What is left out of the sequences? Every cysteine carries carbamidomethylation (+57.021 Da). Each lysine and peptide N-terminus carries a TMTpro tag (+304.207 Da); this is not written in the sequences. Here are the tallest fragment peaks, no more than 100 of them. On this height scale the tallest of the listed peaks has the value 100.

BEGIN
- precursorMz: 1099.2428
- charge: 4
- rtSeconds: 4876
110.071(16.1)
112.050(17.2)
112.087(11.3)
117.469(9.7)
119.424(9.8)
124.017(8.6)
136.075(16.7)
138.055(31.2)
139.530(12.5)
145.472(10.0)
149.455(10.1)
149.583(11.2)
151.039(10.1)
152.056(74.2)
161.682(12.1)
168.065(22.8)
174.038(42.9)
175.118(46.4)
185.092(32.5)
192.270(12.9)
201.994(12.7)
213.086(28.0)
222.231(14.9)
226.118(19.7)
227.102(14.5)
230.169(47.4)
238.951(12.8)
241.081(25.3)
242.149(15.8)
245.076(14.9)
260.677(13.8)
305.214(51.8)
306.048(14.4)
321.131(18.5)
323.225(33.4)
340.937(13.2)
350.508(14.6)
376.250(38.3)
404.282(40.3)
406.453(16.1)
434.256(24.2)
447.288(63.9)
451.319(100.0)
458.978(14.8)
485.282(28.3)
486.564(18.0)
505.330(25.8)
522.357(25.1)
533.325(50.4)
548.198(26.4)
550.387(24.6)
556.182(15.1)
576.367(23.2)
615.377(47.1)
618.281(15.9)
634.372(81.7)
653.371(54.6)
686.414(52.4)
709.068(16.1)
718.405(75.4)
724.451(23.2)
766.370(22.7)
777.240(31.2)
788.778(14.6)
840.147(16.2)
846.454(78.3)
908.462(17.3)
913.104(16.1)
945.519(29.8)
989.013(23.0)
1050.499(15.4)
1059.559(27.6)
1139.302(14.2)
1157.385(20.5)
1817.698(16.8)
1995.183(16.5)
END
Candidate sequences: no confident match
Observed mass: 4392.942 Da

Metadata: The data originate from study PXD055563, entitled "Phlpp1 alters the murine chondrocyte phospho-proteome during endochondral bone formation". Source species: Mus musculus. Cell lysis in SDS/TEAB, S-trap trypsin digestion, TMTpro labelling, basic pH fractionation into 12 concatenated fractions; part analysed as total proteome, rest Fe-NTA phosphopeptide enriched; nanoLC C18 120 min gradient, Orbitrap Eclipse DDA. Sample conditions: material: chondrocytes; extract: phosphopeptide enriched (Fe-NTA); fraction: 01. Proteins were subjected to digestion with trypsin.